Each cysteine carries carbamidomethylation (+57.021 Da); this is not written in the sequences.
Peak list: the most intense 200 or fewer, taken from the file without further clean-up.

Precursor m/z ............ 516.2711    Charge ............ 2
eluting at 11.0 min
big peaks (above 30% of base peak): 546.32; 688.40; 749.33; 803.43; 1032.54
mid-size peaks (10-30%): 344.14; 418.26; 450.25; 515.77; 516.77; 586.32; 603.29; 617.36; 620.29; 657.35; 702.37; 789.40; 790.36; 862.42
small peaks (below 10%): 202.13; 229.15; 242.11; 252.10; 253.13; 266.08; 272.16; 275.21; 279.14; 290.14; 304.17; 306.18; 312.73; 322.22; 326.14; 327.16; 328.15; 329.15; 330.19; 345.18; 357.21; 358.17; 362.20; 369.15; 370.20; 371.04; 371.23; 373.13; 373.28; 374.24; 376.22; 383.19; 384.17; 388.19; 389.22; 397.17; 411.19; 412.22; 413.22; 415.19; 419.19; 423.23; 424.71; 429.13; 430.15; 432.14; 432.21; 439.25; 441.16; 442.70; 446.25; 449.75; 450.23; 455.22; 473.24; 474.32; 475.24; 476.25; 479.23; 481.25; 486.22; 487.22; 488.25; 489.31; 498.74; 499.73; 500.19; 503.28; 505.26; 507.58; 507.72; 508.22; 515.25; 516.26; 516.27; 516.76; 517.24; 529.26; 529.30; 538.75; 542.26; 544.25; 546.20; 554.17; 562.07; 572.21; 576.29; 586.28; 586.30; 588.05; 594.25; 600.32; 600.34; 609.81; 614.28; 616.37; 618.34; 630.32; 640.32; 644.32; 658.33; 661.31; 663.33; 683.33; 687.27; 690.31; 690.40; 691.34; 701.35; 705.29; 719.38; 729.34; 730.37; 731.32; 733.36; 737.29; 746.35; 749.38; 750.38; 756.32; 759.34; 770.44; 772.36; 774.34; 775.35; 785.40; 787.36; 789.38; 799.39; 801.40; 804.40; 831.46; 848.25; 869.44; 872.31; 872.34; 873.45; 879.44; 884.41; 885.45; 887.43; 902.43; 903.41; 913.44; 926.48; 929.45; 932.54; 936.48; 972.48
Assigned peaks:
418.26,y4
546.32,y5
617.36,y6
688.40,y7
803.43,y8
344.14,b3
415.19,b4
486.22,b5
614.28,b6
529.30,y5-NH3
600.34,y6-NH3
785.40,y8-H2O
449.75,y9-H2O 2+
450.25,y9-NH3 2+
326.14,b3-H2O
397.17,b4-H2O
586.28,a6
516.27,parent 2+
272.16,internal-GTL
358.17,internal-AQGT
Peptide call: DLDAAQGTLK - firm
Modifications: none | Chemical formula: C43H74N12O17 | Calculated monoisotopic mass: 1030.5295 Da | Intensity explained: 27% | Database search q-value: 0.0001 | Organism: Saccharomyces cerevisiae | Order taken from the database: D1-L2, G7-K10

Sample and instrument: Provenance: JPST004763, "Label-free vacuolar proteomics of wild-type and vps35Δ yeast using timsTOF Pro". Material from Saccharomyces cerevisiae was analysed. Isolated vacuoles digested with the iST kit; label-free DDA-PASEF on a timsTOF Pro; searched against UniProt yeast with PEAKS Studio X at 1% FDR. The sample: strain: BY4741; material: isolated vacuoles; genotype: vps35 deletion; time: stationary phase. Digestion protease: trypsin. Instrument for these spectra: timsTOF Pro.